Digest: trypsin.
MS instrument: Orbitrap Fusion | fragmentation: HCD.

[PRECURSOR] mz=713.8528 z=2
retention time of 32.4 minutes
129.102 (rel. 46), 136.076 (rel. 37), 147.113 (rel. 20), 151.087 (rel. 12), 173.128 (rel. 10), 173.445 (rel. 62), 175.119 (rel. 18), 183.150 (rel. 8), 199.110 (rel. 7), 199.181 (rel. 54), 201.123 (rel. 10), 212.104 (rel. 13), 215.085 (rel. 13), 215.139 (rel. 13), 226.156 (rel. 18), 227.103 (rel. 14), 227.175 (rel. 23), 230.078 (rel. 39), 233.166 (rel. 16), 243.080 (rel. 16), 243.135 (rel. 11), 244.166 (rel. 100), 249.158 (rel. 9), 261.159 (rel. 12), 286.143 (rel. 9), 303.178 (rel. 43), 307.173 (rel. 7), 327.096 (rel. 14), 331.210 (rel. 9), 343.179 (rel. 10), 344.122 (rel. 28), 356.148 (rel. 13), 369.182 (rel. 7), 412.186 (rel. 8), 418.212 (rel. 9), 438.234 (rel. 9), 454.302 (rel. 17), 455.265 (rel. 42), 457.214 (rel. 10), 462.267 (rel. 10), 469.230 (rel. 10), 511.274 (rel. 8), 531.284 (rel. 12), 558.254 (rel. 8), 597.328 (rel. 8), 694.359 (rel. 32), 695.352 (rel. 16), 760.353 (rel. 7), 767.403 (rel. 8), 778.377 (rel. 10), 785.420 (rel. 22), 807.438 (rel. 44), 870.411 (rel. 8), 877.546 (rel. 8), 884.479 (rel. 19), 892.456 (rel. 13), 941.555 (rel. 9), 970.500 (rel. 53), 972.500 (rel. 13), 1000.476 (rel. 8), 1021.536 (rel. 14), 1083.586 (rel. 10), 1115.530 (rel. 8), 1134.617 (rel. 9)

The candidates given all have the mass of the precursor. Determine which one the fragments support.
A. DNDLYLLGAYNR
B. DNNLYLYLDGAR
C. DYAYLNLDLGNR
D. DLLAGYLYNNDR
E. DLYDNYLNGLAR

(B)
Compare the matched b and y ions: 2 for A, 10 for B, 1 for C, 1 for D and 1 for E.

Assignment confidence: 0.99
Explained peaks:
m/z 970.500: y8
m/z 807.438: y7
m/z 303.178: y3
m/z 230.078: b2
m/z 136.076: immonium Y
m/z 694.359: y6
m/z 344.122: b3
m/z 175.119: y1
m/z 327.096: b3-NH3
m/z 531.284: y5
m/z 1083.586: y9
m/z 286.143: int(LDG)
m/z 418.212: y4